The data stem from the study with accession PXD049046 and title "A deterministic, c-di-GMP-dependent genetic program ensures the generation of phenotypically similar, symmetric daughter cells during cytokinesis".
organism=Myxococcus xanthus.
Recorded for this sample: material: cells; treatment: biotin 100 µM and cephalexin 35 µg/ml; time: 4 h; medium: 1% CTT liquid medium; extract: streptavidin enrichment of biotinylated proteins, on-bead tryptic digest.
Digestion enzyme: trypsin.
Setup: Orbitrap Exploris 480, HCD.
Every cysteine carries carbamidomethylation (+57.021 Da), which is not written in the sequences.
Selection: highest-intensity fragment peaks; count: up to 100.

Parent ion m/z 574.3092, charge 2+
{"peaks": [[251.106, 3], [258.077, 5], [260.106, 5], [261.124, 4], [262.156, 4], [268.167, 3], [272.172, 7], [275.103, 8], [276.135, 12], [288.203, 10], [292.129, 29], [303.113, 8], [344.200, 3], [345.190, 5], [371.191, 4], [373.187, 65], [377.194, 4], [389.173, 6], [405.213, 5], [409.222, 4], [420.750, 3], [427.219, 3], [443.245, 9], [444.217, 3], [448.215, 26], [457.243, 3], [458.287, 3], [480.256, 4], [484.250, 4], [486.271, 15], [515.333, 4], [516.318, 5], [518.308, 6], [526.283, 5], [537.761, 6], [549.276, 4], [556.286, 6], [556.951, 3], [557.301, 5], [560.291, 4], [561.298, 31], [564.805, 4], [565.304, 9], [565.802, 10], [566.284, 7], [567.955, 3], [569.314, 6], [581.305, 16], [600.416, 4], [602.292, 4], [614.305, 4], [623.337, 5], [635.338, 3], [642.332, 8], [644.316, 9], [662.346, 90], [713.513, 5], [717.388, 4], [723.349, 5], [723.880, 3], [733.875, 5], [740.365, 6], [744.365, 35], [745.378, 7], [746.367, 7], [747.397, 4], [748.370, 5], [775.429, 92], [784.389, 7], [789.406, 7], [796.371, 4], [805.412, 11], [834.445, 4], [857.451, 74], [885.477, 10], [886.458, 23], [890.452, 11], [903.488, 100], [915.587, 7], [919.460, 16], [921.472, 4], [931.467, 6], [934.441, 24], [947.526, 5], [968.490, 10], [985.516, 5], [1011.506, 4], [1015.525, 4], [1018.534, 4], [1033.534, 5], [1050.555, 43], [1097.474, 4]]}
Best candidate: PFQLTISEGR
Confidence in the match: firm
Modified residues: none; Elemental formula: C51H82N14O16; Error: +0.5 ppm; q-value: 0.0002; Neutral mass: 1146.604 Da; Order not fixed by the main ion series: S7-R10
Peak identities: [(276.135, "FQ internal"), (345.190, "a(3)"), (373.187, "b(3)"), (443.245, "y(8)-H2O^2+"), (448.215, "y(4)"), (486.271, "b(4)"), (561.298, "y(5)"), (565.304, "precursor-H2O^2+"), (565.802, "precursor-H2O^2+ iso1"), (662.346, "y(6)"), (775.429, "y(7)"), (885.477, "y(8)-H2O"), (886.458, "y(8)-NH3"), (903.488, "y(8)"), (1033.534, "y(9)-NH3"), (1050.555, "y(9)")]